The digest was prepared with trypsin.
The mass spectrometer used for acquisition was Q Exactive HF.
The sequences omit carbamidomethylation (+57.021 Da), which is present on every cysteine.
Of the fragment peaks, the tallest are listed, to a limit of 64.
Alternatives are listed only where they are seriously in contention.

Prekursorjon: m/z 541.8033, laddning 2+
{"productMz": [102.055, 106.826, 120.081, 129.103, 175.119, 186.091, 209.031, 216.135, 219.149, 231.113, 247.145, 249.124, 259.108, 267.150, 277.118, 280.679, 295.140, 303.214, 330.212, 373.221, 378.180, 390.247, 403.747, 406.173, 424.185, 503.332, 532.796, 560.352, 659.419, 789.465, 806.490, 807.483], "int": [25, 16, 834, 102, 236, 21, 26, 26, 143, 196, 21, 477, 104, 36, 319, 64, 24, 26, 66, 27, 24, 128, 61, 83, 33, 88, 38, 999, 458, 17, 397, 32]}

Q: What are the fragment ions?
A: 102.06: a1, 120.08: F immonium, 175.12: y1, 216.14: SK internal, 219.15: FV-CO internal, 247.15: FV internal, 249.12: a2, 259.11: b2-H2O, 277.12: b2, 280.68: y5^2+, 303.21: y2, 330.21: y6^2+, 373.22: y3-NH3, 390.25: y3, 403.75: y7^2+, 406.17: b3-H2O, 424.19: b3, 503.33: y4, 532.80: precursor-H2O^2+, 560.35: y5, 659.42: y6, 789.47: y7-NH3, 806.49: y7

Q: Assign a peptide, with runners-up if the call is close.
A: EFFVGLSKR
Posterior probability: 99%

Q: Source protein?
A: N(G),N(G)-dimethylarginine dimethylaminohydrolase 1 (DDAH1, O94760), residues 137 to 145.